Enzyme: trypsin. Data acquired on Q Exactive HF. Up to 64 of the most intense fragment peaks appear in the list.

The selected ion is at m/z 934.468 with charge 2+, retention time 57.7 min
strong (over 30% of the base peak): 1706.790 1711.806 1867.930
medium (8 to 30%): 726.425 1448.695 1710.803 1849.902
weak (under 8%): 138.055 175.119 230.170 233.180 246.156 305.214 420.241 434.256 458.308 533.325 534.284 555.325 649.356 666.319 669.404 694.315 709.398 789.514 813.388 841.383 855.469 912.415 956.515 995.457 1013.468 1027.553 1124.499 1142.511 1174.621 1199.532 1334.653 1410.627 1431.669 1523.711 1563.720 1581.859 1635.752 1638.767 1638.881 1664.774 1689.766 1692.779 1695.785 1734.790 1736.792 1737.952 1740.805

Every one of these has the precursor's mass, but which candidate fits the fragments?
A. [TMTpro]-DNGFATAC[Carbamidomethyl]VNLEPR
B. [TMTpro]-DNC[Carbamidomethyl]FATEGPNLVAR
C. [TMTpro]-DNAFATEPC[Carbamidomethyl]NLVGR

Candidate B, [TMTpro]-DNC[Carbamidomethyl]FATEGPNLVAR. Matched ions (b and y): 5 for A, 21 for B and 5 for C.

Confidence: firm
Peak identities: 175.119 [y1+] | 246.156 [y2+] | 305.214 [tag ion] | 420.241 [b1+] | 458.308 [y4+] | 534.284 [b2+] | 555.325 [y5-NH3+] | 666.319 [a3+] | 669.404 [y6+] | 694.315 [b3+] | 709.398 [y7-NH3+] | 726.425 [y7+] | 813.388 [a4+] | 841.383 [b4+] | 855.469 [y8+] | 912.415 [b5+] | 956.515 [y9+] | 995.457 [b6-H2O+] | 1013.468 [b6+] | 1027.553 [y10+] | 1124.499 [b7-H2O+] | 1142.511 [b7+] | 1174.621 [y11+] | 1199.532 [b8+] | 1334.653 [y12+] | 1410.627 [b10+] | 1431.669 [y13-NH3+] | 1448.695 [y13+] | 1523.711 [b11+] | 1867.930 [precursor+]